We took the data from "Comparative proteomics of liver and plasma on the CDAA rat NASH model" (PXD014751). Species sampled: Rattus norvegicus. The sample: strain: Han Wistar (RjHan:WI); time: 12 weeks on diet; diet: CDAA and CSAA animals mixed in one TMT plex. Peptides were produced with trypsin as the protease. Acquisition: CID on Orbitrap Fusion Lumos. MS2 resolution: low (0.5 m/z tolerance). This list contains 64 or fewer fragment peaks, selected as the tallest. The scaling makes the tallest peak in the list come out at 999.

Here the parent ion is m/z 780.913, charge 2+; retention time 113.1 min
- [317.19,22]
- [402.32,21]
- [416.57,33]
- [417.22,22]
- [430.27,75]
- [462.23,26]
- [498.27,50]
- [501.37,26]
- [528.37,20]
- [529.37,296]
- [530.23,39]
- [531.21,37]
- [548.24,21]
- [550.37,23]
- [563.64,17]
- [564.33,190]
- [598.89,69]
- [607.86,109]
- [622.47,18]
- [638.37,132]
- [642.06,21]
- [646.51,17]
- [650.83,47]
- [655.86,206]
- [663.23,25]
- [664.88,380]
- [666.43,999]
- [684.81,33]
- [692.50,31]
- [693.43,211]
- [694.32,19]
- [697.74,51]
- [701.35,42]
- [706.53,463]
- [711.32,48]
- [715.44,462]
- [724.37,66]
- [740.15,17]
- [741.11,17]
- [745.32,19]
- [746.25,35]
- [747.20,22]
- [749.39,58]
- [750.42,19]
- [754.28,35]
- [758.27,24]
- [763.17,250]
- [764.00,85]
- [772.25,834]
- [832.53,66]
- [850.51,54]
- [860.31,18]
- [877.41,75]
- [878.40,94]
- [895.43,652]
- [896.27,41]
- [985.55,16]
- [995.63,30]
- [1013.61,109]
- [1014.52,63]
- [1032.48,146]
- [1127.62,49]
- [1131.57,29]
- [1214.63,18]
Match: (tmt)-SIVHPSYNSNTL [0.99]
Modified residues: a TMT 6/10/11-plex tag on the N-terminus; Formula: C66[13C]4H110N17[15N]O22; Monoisotopic mass: 1559.8147 Da; Explained intensity: 81%; Backbone bonds with an ion: 10 of 11; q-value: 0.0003; Neutral mass: 1559.811 Da; Cleavage: one end was not made by the enzyme; Residues the ladder does not order: P5-S6
Labelled peaks:
m/z 317.19: b1
m/z 402.32: a2
m/z 417.22: y4-NH3
m/z 430.27: b2
m/z 501.37: a3
m/z 529.37: b3
m/z 548.24: y5
m/z 564.33: b8²⁺
m/z 607.86: b9²⁺
m/z 638.37: a4
m/z 655.86: b10-H2O²⁺
m/z 664.88: b10²⁺
m/z 666.43: b4
m/z 693.43: y6-H2O
m/z 706.53: b11-H2O²⁺
m/z 711.32: y6
m/z 715.44: b11²⁺
m/z 772.25: parent-H2O²⁺
m/z 832.53: b6-H2O
m/z 850.51: b6
m/z 877.41: y8-H2O
m/z 878.40: y8-NH3
m/z 895.43: y8
m/z 896.27: y8 M+1
m/z 995.63: b7-H2O
m/z 1013.61: b7
m/z 1032.48: y9
m/z 1127.62: b8
m/z 1131.57: y10
m/z 1214.63: b9